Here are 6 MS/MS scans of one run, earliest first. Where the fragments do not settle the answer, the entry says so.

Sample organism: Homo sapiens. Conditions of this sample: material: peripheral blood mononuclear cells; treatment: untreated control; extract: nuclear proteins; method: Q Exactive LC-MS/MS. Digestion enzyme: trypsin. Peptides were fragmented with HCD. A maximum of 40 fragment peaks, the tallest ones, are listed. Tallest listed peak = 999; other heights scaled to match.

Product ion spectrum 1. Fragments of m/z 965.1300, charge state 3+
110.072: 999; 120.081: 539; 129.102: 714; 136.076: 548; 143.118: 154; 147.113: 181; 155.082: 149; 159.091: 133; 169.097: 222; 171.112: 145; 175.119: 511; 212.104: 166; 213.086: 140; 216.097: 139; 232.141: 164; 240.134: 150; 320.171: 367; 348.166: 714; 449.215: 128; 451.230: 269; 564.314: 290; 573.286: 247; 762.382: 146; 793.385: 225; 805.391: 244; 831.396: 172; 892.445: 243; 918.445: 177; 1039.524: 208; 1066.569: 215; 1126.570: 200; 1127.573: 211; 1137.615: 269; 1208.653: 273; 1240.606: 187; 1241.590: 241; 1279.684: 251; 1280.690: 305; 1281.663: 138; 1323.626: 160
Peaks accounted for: 110.072 is Imm-H; 120.081 is Imm-F; 143.118 is internal GI-CO; 171.112 is internal GI; 175.119 is y(1); 213.086 is internal PD; 348.166 is b(3)-NH3; 449.215 is internal VHPD; 451.230 is y(3); 564.314 is y(4); 793.385 is y(6); 831.396 is b(8)-NH3; 892.445 is y(7); 918.445 is b(9)-NH3; 1039.524 is y(8); 1240.606 is y(10)
What it could be:
* QVHPDTGISSKAMGIMNSFVNDIFER, high
PTMs: none
Formula: C125H197N35O40S2
Intensity explained: 47%

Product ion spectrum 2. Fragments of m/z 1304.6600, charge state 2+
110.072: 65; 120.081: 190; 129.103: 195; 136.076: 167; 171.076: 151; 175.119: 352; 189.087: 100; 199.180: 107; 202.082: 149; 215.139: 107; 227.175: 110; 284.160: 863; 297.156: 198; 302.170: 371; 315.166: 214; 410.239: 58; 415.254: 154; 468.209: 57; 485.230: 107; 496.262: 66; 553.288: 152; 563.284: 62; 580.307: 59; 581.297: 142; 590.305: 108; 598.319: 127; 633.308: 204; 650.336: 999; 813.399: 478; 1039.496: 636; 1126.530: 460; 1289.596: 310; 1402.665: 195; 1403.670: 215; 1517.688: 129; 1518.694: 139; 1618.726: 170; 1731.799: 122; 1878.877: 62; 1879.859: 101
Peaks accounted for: 110.072 is Imm-H; 120.081 is Imm-F; 136.076 is Imm-Y; 171.076 is b(2)-H2O; 175.119 is y(1); 189.087 is b(2); 199.180 is internal LI-CO; 202.082 is internal NS; 215.139 is internal TL; 227.175 is internal LI; 284.160 is b(3)-H2O; 297.156 is internal INS-H2O; 302.170 is b(3); 315.166 is internal INS; 415.254 is b(4); 496.262 is y(4); 553.288 is y(5); 598.319 is b(6)-H2O; 633.308 is y(6)-NH3; 650.336 is y(6); 813.399 is y(7); 1039.496 is y(9); 1126.530 is y(10); 1289.596 is y(11); 1402.665 is y(12); 1403.670 is y(12)+i; 1517.688 is y(13); 1518.694 is y(13)+i; 1618.726 is y(14); 1731.799 is y(15); 1878.877 is y(16)
What it could be:
* STLINSLFLTDLYSPEYPGPSHR at M+1, high
PTMs: none
Formula: C119H179N29O37
Intensity explained: 90%
Protein's organism: Homo sapiens

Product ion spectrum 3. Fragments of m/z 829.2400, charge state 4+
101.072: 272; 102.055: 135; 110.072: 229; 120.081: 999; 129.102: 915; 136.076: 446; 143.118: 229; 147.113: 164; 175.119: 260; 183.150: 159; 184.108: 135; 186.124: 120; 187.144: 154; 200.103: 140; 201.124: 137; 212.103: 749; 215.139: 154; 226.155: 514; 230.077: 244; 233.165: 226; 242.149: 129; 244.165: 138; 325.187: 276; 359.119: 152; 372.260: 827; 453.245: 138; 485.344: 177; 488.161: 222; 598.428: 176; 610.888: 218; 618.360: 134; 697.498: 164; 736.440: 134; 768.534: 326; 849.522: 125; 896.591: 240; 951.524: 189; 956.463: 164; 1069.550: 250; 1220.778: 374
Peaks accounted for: 101.072 is Imm-Q; 102.055 is Imm-E; 129.102 is y(1)-H2O; 147.113 is y(1); 230.077 is b(2); 325.187 is internal LPN; 359.119 is b(3); 372.260 is y(3); 453.245 is internal PNIQ; 485.344 is y(4); 488.161 is b(4); 598.428 is y(5); 610.888 is y(11)(2+); 697.498 is y(6); 768.534 is y(7); 896.591 is y(8); 956.463 is b(8); 1069.550 is b(9); 1220.778 is y(11)
What it could be:
* NDEELNKLLGKVTIAQGGVLPNIQAVLLPKK at M+1, high
PTMs: none
Formula: C149H258N40O44
Intensity explained: 50%

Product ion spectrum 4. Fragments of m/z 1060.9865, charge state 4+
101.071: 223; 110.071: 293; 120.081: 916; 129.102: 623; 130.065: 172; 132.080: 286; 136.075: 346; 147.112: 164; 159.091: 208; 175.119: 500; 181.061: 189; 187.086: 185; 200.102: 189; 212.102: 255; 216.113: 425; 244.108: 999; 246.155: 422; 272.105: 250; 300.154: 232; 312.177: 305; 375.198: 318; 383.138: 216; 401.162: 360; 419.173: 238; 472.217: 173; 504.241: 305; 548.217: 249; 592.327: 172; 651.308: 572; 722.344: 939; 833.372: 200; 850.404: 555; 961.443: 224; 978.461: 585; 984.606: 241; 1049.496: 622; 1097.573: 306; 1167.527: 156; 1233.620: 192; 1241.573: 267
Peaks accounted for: 101.071 is Imm-Q; 120.081 is Imm-F; 159.091 is Imm-W; 175.119 is y(1); 200.102 is internal AQ; 216.113 is a(2); 244.108 is b(2); 246.155 is y(2); 300.154 is internal DAL; 375.198 is y(3); 472.217 is b(4); 504.241 is y(4); 651.308 is y(5); 722.344 is y(6); 833.372 is y(7)-NH3; 850.404 is y(7); 961.443 is y(8)-NH3; 978.461 is y(8); 1049.496 is y(9); 1097.573 is b(9); 1167.527 is y(20)(2+); 1233.620 is y(11)
What it could be:
* GWIDLQRLDGM(ox)GC(cam)LEFDEERAQQEDALAQQAFEEAR, high
PTMs: oxidation on M11 and carbamidomethylation on C13
Formula: C179H274N52O64S2
Intensity explained: 66%
Protein's organism: Homo sapiens

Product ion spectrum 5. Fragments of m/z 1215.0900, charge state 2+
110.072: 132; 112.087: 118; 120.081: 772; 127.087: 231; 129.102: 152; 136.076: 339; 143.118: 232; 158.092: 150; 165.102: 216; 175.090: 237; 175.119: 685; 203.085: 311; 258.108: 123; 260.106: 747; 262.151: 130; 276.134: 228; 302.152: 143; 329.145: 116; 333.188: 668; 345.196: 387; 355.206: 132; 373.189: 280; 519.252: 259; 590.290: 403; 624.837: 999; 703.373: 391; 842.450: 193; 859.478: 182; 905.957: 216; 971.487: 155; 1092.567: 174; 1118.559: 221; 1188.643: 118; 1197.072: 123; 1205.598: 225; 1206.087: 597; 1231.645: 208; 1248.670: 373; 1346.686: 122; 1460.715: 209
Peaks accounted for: 112.087 is Imm-R-NH3; 120.081 is Imm-F; 158.092 is y(1)-NH3; 175.090 is a(2); 175.119 is y(1); 203.085 is b(2); 258.108 is internal AGE; 260.106 is b(3); 262.151 is y(2); 302.152 is internal MGI; 329.145 is internal VND; 333.188 is y(3); 345.196 is a(4); 373.189 is b(4); 519.252 is y(5); 590.290 is y(6); 624.837 is y(11)(2+); 703.373 is y(7); 842.450 is y(8)-NH3; 859.478 is y(8); 905.957 is y(16)(2+); 971.487 is y(9)-NH3; 1118.559 is y(10)-NH3; 1206.087 is parent-NH3(2+); 1231.645 is y(11)-NH3; 1248.670 is y(11); 1460.715 is y(13)-NH3
What it could be:
* AMGIMNSFVNDIFERIAGEASR at M+1, moderate
* AMGIMN(deam)SFVNDIFERIAGEASR, very low

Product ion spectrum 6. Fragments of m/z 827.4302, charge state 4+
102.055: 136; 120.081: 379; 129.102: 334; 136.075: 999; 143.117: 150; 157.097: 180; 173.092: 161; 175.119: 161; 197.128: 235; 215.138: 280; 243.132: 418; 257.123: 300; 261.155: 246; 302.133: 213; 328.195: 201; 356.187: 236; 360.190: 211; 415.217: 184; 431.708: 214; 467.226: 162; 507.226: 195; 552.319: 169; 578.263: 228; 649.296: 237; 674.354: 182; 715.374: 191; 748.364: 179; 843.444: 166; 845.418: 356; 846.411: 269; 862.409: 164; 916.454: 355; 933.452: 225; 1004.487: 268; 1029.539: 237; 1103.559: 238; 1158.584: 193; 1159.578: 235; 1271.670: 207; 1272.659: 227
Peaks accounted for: 102.055 is Imm-E; 129.102 is a(2); 136.075 is Imm-Y; 157.097 is b(2); 173.092 is internal TA; 197.128 is internal PV; 215.138 is internal LT; 243.132 is internal LE; 257.123 is internal NAA; 261.155 is y(2); 302.133 is internal TAE; 328.195 is a(5); 356.187 is b(5); 360.190 is internal PVY; 415.217 is internal LTAE; 507.226 is internal PVYM(ox); 552.319 is b(7); 578.263 is internal PVYM(ox)A; 649.296 is internal PVYM(ox)AA; 674.354 is y(6); 715.374 is b(8); 843.444 is y(16)(2+); 845.418 is y(8); 862.409 is b(9); 916.454 is y(9); 933.452 is b(10); 1004.487 is b(11); 1029.539 is y(10); 1103.559 is b(12); 1158.584 is y(11); 1159.578 is y(11)+i; 1271.670 is y(12)
What it could be:
* VGAGAPVYM(ox)AAVLEYLTAEILELAGNAARDNK, very high
PTMs: oxidation on M9
Formula: C146H236N38O47S
Intensity explained: 82%